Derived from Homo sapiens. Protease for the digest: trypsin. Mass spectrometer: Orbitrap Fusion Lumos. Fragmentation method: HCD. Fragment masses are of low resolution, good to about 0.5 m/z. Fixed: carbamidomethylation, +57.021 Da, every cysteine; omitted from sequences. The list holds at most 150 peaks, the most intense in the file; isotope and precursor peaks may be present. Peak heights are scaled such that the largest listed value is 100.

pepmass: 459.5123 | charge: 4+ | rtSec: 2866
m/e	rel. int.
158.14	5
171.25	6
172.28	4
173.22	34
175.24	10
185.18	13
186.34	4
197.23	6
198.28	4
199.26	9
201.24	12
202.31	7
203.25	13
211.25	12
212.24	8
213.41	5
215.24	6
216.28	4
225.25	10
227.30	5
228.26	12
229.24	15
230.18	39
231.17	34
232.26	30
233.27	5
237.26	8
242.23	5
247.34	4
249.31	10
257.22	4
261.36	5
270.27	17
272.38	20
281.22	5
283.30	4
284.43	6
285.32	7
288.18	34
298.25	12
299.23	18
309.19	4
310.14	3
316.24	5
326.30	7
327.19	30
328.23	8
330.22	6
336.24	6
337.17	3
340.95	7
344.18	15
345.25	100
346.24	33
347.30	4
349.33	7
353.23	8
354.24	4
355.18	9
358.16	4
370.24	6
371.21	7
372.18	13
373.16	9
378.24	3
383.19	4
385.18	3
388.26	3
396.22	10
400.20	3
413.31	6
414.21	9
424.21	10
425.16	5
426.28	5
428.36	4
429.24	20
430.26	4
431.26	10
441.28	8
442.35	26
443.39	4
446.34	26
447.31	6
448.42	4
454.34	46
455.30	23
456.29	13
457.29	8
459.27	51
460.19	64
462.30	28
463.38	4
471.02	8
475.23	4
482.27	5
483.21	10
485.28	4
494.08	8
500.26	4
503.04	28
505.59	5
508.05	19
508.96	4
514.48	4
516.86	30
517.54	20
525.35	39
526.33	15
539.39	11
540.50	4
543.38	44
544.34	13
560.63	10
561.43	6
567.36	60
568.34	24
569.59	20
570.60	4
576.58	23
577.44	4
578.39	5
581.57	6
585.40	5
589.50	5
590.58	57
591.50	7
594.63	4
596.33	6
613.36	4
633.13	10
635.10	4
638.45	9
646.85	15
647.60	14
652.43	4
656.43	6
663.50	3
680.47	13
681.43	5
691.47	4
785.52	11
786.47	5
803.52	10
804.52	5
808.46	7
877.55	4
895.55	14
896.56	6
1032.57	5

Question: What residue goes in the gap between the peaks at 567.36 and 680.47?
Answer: That is a gap of 113.11, so it matches leucine or isoleucine (L/I) (residue mass 113.08).

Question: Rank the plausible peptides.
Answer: ARPELLQSHFIPTIGR
Confidence in the match: 0.99

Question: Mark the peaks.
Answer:
mz,ion
345.25,y3
567.36,b5
590.58,b10(2+)
454.34,b4
543.38,y5
525.35,y5-H2O
173.22,y3(2+)
516.86,b9(2+)
446.34,y4
568.34,b5 iso1
272.38,y5(2+)
646.85,b11(2+)
895.55,b8
680.47,b6
544.34,y5 iso1
228.26,b2
785.52,y7-H2O
539.39,a5
175.24,y1
803.52,y7
808.46,b7
656.43,y6
896.56,b8 iso1
447.31,y4 iso1
681.43,b6 iso1
578.39,y10(2+)
1032.57,b9
691.47,y12(2+)
428.36,y4-H2O

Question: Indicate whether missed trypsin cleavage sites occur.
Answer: It has none.

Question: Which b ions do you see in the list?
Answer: b2, b4, b5, b6, b7, b8, b9, b10 and b11.

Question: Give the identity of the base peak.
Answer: m/z 345.25 is y3: the last 3 residues (IGR), charge 1+.